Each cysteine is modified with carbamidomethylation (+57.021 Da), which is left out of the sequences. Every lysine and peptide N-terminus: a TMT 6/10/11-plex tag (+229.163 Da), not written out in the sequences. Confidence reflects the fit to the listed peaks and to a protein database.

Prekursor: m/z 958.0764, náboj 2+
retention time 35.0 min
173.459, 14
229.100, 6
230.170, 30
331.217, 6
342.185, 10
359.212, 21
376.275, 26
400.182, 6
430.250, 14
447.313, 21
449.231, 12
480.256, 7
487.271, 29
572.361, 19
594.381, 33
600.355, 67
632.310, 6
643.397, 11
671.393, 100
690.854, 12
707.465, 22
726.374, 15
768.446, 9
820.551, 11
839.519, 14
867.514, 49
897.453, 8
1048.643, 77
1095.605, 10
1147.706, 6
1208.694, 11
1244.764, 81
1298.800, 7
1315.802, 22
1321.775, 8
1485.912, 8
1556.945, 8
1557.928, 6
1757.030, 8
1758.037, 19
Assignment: EAGLAPVPMIIFAK (0.99)
Elemental formula: C85[13C]8H153N17[15N]2O21S
Mass error: -1.9 ppm
Explained intensity: 86%
Backbone bonds with an ion: 12 of 13
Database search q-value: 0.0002
Protein: Uroporphyrinogen decarboxylase (UROD, P06132)
Position in protein: 250-263
Order taken from the database: P8-M9
Peak labels: 376.275 y1; 447.313 y2; 594.381 y3; 707.465 y4; 820.551 y5; 1048.643 y7; 1147.706 y8; 1244.764 y9; 1315.802 y10; 1485.912 y12; 1556.945 y13; 359.212 b1; 430.250 b2; 487.271 b3; 600.355 b4; 671.393 b5; 768.446 b6; 867.514 b7; 1095.605 b9; 1208.694 b10; 1321.775 b11; 331.217 a1; 572.361 a4; 643.397 a5; 839.519 a7; 229.100 PM internal; 342.185 PMI internal; 230.170 tag ion

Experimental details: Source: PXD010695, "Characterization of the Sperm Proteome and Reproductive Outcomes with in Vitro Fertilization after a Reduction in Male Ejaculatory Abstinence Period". The material is from Homo sapiens. Sample details: material: sperm from semen; clinical group: normal. The protease used was trypsin. The mass spectrometer used was Orbitrap Fusion, with HCD as the fragmentation method.